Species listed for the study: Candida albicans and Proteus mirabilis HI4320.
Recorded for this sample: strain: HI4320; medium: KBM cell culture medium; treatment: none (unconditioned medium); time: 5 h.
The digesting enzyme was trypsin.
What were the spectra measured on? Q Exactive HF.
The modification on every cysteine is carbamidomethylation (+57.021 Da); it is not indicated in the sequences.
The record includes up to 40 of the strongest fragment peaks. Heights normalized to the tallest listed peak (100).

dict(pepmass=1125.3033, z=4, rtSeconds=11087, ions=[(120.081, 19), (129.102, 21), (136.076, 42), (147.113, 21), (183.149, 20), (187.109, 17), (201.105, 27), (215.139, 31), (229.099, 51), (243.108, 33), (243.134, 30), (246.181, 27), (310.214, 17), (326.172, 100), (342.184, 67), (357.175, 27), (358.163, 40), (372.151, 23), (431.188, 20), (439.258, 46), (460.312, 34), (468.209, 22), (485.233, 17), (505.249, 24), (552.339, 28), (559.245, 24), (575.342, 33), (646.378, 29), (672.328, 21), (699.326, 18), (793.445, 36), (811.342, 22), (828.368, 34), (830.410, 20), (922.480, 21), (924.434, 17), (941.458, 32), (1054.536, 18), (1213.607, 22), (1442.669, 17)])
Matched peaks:
immonium F	120.081
y1-H2O	129.102
immonium Y	136.076
y1	147.113
int(PM-CO)	201.105
a2	215.139
int(PM)	229.099
int(QN)	243.108
b2	243.134
y2	246.181
int(PLD)	326.172
int(PML)	342.184
int(NEI)	357.175
b3	358.163
int(QNE)	372.151
int(PLDL)	439.258
y4	460.312
int(QNEI)	485.233
int(PMLY)	505.249
int(PLDLL)	552.339
y5	575.342
y6	646.378
b6	699.326
y7	793.445
b7-NH3	811.342
b7	828.368
y8	922.480
b8-NH3	924.434
b8	941.458
b9	1054.536
y10	1213.607
y12	1442.669
Ranking:
1) LEDVQNEIITSGGQQPMLYPLDLLTASENDYQEFADTIVK (very likely, 90%)
Elemental formula: C198H309N47O70S; Calculated mass: 4497.1785 Da; Mass error: +1.2 ppm; Intensity explained: 86%; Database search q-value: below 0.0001; Observed mass: 4497.184 Da